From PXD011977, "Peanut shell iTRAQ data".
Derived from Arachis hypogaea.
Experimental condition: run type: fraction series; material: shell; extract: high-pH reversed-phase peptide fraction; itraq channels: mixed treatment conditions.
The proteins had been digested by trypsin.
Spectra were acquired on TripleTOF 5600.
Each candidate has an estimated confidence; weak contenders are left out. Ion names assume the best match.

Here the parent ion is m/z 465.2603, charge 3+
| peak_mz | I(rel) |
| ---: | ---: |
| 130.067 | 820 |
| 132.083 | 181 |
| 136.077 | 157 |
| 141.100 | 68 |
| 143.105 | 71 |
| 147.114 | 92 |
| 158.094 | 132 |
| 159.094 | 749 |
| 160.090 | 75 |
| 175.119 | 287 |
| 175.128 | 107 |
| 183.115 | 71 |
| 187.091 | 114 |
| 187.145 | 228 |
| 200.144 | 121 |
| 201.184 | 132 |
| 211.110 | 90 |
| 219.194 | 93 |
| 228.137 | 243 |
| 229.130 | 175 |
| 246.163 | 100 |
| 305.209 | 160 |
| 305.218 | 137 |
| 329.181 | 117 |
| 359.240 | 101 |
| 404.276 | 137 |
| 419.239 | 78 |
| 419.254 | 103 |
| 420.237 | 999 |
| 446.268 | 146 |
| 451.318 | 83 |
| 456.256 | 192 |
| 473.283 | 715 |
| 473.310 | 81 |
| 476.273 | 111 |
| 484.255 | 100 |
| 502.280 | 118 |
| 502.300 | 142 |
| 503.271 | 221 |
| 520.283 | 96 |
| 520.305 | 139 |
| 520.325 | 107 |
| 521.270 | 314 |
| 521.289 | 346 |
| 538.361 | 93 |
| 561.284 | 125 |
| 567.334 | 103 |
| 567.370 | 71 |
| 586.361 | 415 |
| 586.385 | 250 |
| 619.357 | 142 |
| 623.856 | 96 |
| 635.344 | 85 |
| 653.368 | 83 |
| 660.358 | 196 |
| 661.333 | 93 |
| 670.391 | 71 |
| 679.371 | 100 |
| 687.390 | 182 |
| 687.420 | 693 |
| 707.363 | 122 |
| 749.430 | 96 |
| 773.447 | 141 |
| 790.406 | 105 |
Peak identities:
175.119: y1
359.240: y3
473.283: y4
586.361: y5
687.420: y6
420.237: b1
521.289: b2
707.363: b3
158.094: y1-NH3
229.130: y2-NH3
456.256: y4-NH3
670.391: y6-NH3
503.271: b2-H2O
790.406: b4-H2O
679.371: a3
329.181: TIN internal
159.094: W immonium
Assignment: [+304.2054]-DTWTINLAR (confident)
PTMs: an iTRAQ 8-plex tag on the N-terminus
Formula: C55[13C]7H100N17[15N]O18
Theoretical neutral mass: 1392.7668 Da
Precursor mass error: -5.6 ppm
Order taken from the database: L7-A8